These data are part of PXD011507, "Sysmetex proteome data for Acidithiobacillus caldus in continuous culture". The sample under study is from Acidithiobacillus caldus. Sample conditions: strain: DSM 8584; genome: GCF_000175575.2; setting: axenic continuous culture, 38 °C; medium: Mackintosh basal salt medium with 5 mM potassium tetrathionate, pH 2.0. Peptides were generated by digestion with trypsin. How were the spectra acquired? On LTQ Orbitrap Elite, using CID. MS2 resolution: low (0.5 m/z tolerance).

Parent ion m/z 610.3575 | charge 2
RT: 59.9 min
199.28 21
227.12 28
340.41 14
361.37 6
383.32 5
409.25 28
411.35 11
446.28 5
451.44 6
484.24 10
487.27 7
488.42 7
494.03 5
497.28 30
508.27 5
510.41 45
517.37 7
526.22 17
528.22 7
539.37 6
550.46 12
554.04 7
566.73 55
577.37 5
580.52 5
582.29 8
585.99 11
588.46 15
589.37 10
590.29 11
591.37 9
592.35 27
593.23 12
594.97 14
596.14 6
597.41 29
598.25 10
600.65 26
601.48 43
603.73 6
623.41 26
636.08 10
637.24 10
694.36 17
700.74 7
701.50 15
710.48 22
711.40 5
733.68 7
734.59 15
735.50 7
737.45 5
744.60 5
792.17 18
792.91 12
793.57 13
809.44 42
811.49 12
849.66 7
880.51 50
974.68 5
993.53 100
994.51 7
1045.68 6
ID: LILADALTYAR (99%)
Modified residues: none
Molecular formula: C56H94N14O16
Calculated mass: 1218.6972 Da
Backbone bonds with an ion: 10 of 10
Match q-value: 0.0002
Taxon: Acidithiobacillus caldus
Measured neutral mass: 1218.700 Da
Explained peaks:
mz,ion
199.28,a2
227.12,b2
340.41,b3
383.32,a4
409.25,y3
411.35,b4
497.28,y9++
508.27,b5-H2O
510.41,y4
526.22,b5
554.04,y10++
597.41,b6
598.25,b6 M+1
601.48,precursor-H2O++
623.41,y5
694.36,y6
710.48,b7
711.40,b7 M+1
793.57,b8-H2O
809.44,y7
811.49,b8
880.51,y8
974.68,b9
993.53,y9
994.51,y9 M+1
1045.68,b10